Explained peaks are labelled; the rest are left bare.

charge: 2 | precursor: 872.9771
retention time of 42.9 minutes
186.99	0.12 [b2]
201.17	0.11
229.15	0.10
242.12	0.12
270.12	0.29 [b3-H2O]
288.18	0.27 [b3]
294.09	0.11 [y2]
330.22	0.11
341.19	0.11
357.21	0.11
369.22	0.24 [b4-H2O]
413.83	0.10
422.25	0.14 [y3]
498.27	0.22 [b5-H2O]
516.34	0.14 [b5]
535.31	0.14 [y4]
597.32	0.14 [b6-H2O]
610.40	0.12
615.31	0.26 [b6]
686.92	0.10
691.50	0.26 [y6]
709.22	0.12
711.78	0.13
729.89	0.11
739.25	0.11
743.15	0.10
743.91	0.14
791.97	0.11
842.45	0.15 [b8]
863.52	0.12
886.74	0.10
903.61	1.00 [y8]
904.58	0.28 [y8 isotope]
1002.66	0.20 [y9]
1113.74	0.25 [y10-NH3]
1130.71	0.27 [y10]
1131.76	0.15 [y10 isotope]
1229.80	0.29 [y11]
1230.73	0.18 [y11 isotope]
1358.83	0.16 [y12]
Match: GETVEVQVPDGVLKFK
Match probability: 99%
Elemental formula: C79H129N19O25 | Mass error: -0.6 ppm | Explained intensity: 72% | Bond coverage: 11 of 15 | From protein: Transcription elongation factor GreA (greA, B8I5W3) | Residues: 137-152 | Measured neutral mass: 1743.940 Da | Residues whose order the peaks leave open: G1-E2, P9-D10, G11-V12, F15-K16

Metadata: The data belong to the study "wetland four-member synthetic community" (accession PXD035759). The digest was prepared with trypsin. The spectra come from LTQ Orbitrap Elite, and fragmentation was by HCD. Fragment m/z values are accurate only to about 0.5.